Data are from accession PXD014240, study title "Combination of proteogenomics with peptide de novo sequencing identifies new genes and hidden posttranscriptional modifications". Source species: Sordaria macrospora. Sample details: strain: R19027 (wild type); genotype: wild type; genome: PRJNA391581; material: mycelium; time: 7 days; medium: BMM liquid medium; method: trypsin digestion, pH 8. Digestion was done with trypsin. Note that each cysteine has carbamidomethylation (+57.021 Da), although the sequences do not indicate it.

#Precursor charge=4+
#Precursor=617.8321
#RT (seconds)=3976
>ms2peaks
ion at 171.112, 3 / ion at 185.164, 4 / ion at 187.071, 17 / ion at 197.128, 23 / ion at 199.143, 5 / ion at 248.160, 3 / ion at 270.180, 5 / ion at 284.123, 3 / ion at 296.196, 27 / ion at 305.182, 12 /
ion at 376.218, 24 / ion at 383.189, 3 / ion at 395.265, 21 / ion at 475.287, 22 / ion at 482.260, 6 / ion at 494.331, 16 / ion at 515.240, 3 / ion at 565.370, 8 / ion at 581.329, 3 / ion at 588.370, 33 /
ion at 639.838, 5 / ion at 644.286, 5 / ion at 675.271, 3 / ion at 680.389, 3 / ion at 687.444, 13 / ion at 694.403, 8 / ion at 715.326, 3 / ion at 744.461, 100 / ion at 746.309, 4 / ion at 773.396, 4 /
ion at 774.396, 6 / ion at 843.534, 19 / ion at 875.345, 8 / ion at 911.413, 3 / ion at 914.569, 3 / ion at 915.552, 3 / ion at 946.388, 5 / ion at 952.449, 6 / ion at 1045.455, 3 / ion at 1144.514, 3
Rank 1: GEPVVVVAEGKEEACAVGVLVAGTK - near certain, 99%
PTMs: only the fixed ones | Elemental formula: C107H182N28O36S | Calculated monoisotopic mass: 2467.2992 Da | Precursor error: +0.0 ppm | Backbone bonds with an ion: 14 of 24 | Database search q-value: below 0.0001 | Protein match: Translation machinery-associated protein 20 (SMACR_03761, A0A8S8ZH57) | Taxon: Sordaria macrospora | Observed mass: 2467.299 Da
Marked peaks:
744.46,y(8)
588.37,y(6)
296.20,int. PVV
376.22,y(4)
197.13,int. PV
475.29,y(5)
395.27,int. PVVV
843.53,y(9)
187.07,b(2)
494.33,int. PVVVV
687.44,y(7)
305.18,y(3)
565.37,int. PVVVVA
482.26,b(5)
199.14,int. VV
270.18,int. VVA
248.16,y(2)
914.57,y(10)
284.12,b(3)
171.11,int. VA
581.33,b(6)
383.19,b(4)